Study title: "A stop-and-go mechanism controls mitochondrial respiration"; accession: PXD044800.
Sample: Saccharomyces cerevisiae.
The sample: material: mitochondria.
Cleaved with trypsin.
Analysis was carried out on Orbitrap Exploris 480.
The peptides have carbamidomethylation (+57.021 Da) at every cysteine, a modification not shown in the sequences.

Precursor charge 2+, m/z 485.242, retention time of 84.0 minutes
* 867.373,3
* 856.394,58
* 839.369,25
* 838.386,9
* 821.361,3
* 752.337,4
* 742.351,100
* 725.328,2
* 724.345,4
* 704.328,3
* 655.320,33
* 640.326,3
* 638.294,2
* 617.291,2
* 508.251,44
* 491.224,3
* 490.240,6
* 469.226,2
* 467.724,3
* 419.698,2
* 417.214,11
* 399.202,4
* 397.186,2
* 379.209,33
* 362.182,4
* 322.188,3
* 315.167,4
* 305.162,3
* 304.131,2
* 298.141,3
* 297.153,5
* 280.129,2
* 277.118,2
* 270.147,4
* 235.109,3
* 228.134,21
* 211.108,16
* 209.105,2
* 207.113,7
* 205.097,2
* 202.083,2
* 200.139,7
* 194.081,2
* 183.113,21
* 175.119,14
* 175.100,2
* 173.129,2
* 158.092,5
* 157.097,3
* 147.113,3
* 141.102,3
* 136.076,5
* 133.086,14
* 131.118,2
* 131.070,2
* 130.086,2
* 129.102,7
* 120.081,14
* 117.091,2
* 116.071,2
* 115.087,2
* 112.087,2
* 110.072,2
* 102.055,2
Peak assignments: 102.055 [imm E], 112.087 [imm R-NH3], 120.081 [imm F], 158.092 [y1-NH3], 175.119 [y1], 200.139 [a2], 202.083 [int. NS], 205.097 [int. GF], 207.113 [int. SF-CO], 211.108 [b2-NH3], 228.134 [b2], 235.109 [int. SF], 277.118 [int. FE], 297.153 [b3-H2O], 298.141 [b3-NH3], 305.162 [y2-NH3], 315.167 [b3], 322.188 [y2], 362.182 [y3-NH3], 379.209 [y3], 419.698 [y7-H2O^2], 490.240 [y4-H2O], 491.224 [y4-NH3], 508.251 [y4], 638.294 [y5-NH3], 655.320 [y5], 724.345 [y6-H2O], 725.328 [y6-NH3], 742.351 [y6], 838.386 [y7-H2O], 839.369 [y7-NH3], 856.394 [y7]
Match: LNSFEGFR (prob. 99%)
Mods: none
Chemical formula: C44H64N12O13
Calculated monoisotopic mass: 968.4716 Da
Bonds covered: 7 of 7
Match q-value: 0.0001
Source protein: Holocytochrome-c1 synthase (CYT2, Q00873)
Location: 208-215
Organism: Saccharomyces cerevisiae
Residues whose order the peaks leave open: none